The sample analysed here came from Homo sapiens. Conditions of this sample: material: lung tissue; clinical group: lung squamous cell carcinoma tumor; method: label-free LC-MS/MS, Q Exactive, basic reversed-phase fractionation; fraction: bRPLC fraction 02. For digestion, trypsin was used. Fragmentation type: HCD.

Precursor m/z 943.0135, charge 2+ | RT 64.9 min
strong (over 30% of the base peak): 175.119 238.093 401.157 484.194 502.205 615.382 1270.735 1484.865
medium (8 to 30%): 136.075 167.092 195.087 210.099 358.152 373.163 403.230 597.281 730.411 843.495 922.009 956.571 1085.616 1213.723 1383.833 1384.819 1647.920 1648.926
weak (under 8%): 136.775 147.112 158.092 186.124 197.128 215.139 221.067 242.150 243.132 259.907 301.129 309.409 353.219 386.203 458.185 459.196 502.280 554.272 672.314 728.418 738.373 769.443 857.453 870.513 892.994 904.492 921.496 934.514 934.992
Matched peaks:
| m/z | ion |
|---|---|
| 175.119 | y1 |
| 403.230 | y3 |
| 615.382 | y5 |
| 730.411 | y6 |
| 843.495 | y7 |
| 956.571 | y8 |
| 1085.616 | y9 |
| 1213.723 | y10 |
| 1270.735 | y11 |
| 1383.833 | y12 |
| 1484.865 | y13 |
| 1647.920 | y14 |
| 892.994 | y15++ |
| 238.093 | b2 |
| 401.157 | b3 |
| 502.205 | b4 |
| 672.314 | b6 |
| 158.092 | y1-NH3 |
| 386.203 | y3-NH3 |
| 484.194 | b4-H2O |
| 597.281 | b5-H2O |
| 210.099 | a2 |
| 373.163 | a3 |
| 186.124 | int(GK) |
| 197.128 | int(TI-H2O) |
| 215.139 | int(TI) |
| 243.132 | int(EI) |
| 301.129 | int(HY) |
| 136.075 | immonium Y |
| 1648.926 | y14 isotope |
Proposed peptide: (+43.01)-GHYTIGKEIIDLVLDR, probability 0.99
Mods: carbamylation on the N-terminus; Formula: C84H137N23O26; Calculated mass: 1884.0105 Da; Explained intensity: 81%; Bond coverage: 13 of 15; Residues whose order the peaks leave open: L12-V13, L14-D15